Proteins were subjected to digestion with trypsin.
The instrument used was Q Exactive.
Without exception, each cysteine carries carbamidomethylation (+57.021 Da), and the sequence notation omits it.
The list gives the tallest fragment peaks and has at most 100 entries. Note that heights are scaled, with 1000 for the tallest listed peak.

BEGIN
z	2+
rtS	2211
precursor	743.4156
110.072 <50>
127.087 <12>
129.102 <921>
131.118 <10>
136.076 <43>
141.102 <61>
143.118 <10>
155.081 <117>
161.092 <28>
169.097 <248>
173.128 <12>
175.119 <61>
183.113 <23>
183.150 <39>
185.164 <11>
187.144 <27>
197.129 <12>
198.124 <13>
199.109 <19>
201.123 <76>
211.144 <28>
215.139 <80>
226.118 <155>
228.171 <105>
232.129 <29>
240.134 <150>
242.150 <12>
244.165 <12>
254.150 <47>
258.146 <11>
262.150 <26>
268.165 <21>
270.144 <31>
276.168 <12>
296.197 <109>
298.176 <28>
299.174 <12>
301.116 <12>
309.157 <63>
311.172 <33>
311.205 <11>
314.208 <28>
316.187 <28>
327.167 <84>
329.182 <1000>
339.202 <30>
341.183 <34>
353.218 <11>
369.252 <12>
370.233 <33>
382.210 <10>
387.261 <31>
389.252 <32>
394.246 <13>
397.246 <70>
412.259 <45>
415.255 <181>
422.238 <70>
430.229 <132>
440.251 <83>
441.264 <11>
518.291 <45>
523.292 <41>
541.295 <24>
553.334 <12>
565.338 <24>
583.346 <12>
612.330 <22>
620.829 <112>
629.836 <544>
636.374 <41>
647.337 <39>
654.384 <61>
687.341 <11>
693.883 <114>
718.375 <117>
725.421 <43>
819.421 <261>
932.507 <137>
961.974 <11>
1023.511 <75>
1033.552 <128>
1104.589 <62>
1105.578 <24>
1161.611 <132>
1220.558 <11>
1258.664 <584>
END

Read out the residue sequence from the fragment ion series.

Neutral precursor mass: 1484.817 Da, from m/z 743.4156 at charge 2+.

y series (read from the C-terminus; start 19.018, water plus a proton):
y1 175.119: +156.101 = R
y2 276.168: +101.049 = T
y3 389.252: +113.084 = L/I
y4 518.291: +129.039 = E
y5 647.337: +129.046 = E
y6 718.375: +71.038 = A
y7 819.421: +101.046 = T
y8 932.507: +113.086 = L/I
y9 1033.552: +101.045 = T
y10 1104.589: +71.037 = A
y11 1161.611: +57.022 = G
y12 1258.664: +97.053 = P
Difference between MH+ and the last y ion: 227.16 = a gap (could be K + V, in either order)

So far the sequence reads <gap 227.16>PGATLTAEELTR, with masses in place of the unread parts. Mass does not tell L from I, so L stands for either.

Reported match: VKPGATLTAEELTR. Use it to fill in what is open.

The gap of 227.16 is VK, calculated 227.163.
Peptide mass: 1484.820 Da (calculated).

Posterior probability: 99%
Fragment assignments:
  175.119 y1
  276.168 y2
  389.252 y3
  518.291 y4
  647.337 y5
  718.375 y6
  819.421 y7
  932.507 y8
  1033.552 y9
  1104.589 y10
  1161.611 y11
  1258.664 y12
  629.836 y12^2
  693.883 y13^2
  228.171 b2
  620.829 y12-H2O^2
  211.144 b2-NH3
  226.118 int(PGA)
  298.176 int(TLT-H2O)
  316.187 int(TLT)
  327.167 int(PGAT)
  440.251 int(PGATL)
  541.295 int(PGATLT)